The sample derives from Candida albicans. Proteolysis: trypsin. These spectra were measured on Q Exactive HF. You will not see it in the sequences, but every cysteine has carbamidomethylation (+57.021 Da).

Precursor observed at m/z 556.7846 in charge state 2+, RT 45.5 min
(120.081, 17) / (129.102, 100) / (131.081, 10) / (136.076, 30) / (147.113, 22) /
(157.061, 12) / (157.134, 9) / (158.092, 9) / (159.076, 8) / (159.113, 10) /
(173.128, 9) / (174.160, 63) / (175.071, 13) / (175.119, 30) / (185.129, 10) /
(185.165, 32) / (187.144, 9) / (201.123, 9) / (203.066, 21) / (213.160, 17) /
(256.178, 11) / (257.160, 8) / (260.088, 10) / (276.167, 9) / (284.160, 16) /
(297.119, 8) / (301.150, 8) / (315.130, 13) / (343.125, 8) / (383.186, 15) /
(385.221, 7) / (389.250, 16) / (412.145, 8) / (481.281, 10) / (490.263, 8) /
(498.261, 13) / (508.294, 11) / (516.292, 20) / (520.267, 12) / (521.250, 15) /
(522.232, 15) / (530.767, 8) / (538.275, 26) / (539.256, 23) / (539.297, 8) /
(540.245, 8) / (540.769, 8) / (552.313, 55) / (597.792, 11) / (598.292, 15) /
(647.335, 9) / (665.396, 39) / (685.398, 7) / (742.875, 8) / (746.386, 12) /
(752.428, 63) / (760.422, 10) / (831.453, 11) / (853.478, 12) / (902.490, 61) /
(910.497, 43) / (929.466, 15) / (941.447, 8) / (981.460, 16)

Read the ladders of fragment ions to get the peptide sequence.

From precursor m/z 556.7846 and charge 2+, the neutral mass comes to 1111.555 Da.

The y ions, taken from the C-terminus, build up from water plus a proton (19.018):
y1 175.119: +156.101 = R
y2 276.167: +101.048 = T
y3 389.250: +113.083 = L/I
y4 552.313: +163.063 = Y
y5 665.396: +113.083 = L/I
y6 752.428: +87.032 = S
y7 853.478: +101.050 = T
y8 910.497: +57.019 = G
Delta (MH+ - last y): 202.06 = possibly A + M, or D + S

b series, read from the N-terminus, starting from a proton (1.007):
b2 203.066: +202.059 = possibly A + M, or D + S
b3 260.088: +57.022 = G

So far the sequence reads {202.059}GTSLYLTR, with masses in place of the unread parts. L = Leu or Ile.

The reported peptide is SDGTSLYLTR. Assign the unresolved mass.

202.059 = SD (calculated 202.059)
Total: 1111.551 Da calculated, 1111.555 Da from the precursor.

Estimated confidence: almost certain
Fragment matches: y(1) +R (175.119) | y(2) +T (276.167) | y(3) +L (389.250) | y(4) +Y (552.313) | y(5) +L (665.396) | y(6) +S (752.428) | y(7) +T (853.478) | y(8) +G (910.497) | b(2) +SD (203.066) | b(3) +G (260.088) | y(1)-NH3 (158.092) | b(4)-H2O (343.125) | a(2) (175.071) | Y immonium (136.076)